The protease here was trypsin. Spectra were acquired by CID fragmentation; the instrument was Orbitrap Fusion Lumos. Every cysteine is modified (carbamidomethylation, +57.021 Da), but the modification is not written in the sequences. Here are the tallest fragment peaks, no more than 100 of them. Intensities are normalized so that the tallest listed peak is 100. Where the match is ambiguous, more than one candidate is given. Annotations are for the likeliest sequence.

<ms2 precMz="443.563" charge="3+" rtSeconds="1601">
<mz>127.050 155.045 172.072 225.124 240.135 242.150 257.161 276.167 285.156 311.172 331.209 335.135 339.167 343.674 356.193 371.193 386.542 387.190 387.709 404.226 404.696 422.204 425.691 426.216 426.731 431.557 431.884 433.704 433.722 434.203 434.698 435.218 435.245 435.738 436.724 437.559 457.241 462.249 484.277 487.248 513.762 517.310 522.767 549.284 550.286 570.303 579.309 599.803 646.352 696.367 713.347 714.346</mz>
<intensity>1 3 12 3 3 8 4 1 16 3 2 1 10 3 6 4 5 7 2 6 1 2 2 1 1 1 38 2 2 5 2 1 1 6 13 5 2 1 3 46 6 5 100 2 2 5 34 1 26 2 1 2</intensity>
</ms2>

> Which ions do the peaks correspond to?
155.045 [b2-NH3] | 172.072 [b2] | 257.161 [a3] | 276.167 [y2] | 285.156 [b3] | 339.167 [b4-NH3] | 343.674 [y5++] | 356.193 [b4] | 386.542 [y10+++] | 387.190 [y6++] | 436.724 [y7++] | 437.559 [precursor-H2O+++] | 457.241 [b5] | 487.248 [y8++] | 513.762 [y9-H2O++] | 522.767 [y9++] | 549.284 [y4] | 570.303 [y10-H2O++] | 579.309 [y10++]

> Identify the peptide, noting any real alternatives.
#1 GNIATVSHCLTR, 0.99